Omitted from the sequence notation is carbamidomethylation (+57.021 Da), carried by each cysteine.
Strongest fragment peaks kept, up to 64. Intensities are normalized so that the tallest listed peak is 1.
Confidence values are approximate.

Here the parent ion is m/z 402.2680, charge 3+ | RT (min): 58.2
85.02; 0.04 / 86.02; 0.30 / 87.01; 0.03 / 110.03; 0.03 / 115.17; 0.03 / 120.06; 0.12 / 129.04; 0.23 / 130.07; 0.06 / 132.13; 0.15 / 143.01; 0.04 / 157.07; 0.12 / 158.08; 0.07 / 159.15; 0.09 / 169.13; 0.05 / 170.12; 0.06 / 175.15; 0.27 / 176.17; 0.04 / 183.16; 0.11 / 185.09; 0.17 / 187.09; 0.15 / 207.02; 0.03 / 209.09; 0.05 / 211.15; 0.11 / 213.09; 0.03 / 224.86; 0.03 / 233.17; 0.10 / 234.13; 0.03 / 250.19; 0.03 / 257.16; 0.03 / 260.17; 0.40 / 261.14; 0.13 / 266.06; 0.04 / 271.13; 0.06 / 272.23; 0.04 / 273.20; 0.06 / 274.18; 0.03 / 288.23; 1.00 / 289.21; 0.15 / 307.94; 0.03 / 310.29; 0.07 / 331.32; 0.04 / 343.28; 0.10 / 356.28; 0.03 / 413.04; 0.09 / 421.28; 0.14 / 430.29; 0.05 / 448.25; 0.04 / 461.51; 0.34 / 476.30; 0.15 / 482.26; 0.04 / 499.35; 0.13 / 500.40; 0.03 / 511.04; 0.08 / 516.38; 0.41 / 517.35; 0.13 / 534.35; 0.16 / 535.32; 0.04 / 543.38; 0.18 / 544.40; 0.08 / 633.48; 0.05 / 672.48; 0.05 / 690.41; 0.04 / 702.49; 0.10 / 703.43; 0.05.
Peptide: LAVPLVIPARR [99%]
Modified residues: none
Chemical formula: C56H101N17O12
Calculated mass: 1203.7816 Da
Precursor error: +0.5 ppm
Explained intensity: 38%
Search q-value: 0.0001
Measured neutral mass: 1203.782 Da
Peaks accounted for: y1 175.15, y2 331.32, y4 499.35, y6++ 356.28, y7++ 413.04, y8++ 461.51, y9++ 511.04, b2 185.09, b5-H2O 476.30, b6-H2O++ 288.23, a2 or y1-H2O 157.07, immonium L/I 86.02, y4 isotope 500.40

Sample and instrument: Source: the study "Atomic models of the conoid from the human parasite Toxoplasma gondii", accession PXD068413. The sample was obtained from Toxoplasma gondii. Protease: trypsin. The instrument was Orbitrap Eclipse. The fragment scans are low resolution (about ±0.5 m/z).